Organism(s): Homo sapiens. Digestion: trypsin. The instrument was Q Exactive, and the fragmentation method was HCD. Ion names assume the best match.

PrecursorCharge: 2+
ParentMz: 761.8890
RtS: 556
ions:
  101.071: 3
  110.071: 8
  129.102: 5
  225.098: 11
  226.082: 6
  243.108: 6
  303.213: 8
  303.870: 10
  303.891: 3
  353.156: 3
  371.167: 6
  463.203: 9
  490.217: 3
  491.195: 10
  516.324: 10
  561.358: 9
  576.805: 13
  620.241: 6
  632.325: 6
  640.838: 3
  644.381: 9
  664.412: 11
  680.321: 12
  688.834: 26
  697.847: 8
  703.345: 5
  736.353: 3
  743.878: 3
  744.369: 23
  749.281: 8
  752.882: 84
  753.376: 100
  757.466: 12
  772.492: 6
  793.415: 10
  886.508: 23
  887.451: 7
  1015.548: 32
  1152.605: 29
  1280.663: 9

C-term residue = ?
That is lysine (K).

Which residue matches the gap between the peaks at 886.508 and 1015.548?
The difference is 129.040, which corresponds to glutamate (E), residue mass 129.043.

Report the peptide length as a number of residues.
12 residues long.

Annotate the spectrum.
y2 +RK 303.213; y4 +NV 516.324; y5 +Q 644.381; y6 +L 757.466; y7 +E 886.508; y8 +E 1015.548; y9 +H 1152.605; y9^2+ 576.805; y10 +Q 1280.663; y10^2+ 640.838; b2 +QN 243.108; b3 +Q 371.167; b11^2+ 688.834; y1-H2O 129.102; y10-NH3^2+ 632.325; b2-H2O 225.098; b2-NH3 226.082; b3-H2O 353.156; b4-H2O 490.217; b4-NH3 491.195; b5-NH3 620.241; b6-NH3 749.281; b11-NH3^2+ 680.321; a1 101.071; p-H2O^2+ 752.882; p-NH3^2+ 753.376; Imm-H 110.071

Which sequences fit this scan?
QNQHEELQNVRK - high, 99%

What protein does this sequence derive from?
Atlastin-2 (ATL2, Q8NHH9), residues 271 to 282.